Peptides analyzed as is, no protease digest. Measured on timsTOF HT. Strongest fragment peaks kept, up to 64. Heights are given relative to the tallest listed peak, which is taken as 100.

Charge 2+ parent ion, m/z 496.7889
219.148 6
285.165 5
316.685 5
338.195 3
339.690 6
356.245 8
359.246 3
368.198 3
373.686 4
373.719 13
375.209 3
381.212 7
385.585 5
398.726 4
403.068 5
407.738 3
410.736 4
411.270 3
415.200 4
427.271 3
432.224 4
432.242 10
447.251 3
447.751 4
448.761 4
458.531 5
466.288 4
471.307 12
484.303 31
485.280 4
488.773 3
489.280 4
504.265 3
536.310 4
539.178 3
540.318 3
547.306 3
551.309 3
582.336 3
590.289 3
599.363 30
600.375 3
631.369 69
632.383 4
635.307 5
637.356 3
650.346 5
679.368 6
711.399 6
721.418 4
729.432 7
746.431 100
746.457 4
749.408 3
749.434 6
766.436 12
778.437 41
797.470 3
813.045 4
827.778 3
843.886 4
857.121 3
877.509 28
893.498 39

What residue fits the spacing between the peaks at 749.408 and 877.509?
Gap: 128.101 | Match: lysine (K) | Residue mass: 128.095

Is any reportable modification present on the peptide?
No, there is none to report.

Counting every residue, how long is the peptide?
Residue count: 8.

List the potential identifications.
VFFQRAKP
Confidence: very high, 99%

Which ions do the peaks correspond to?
{"219.148": "a(2)", "285.165": "internal-QR", "339.690": "b(5)++", "373.719": "y(6)++", "375.209": "b(6)++", "447.251": "y(7)++", "471.307": "y(4)", "484.303": "internal-QRAK", "504.265": "b(4)-H2O", "582.336": "y(5)-NH3", "599.363": "y(5)", "721.418": "a(6)", "746.431": "y(6)", "749.408": "b(6)", "877.509": "b(7)", "893.498": "y(7)"}

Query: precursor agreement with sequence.
We calculate m/z 496.7874, so the error is +2.9 ppm.

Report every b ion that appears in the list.
b5, b6 and b7.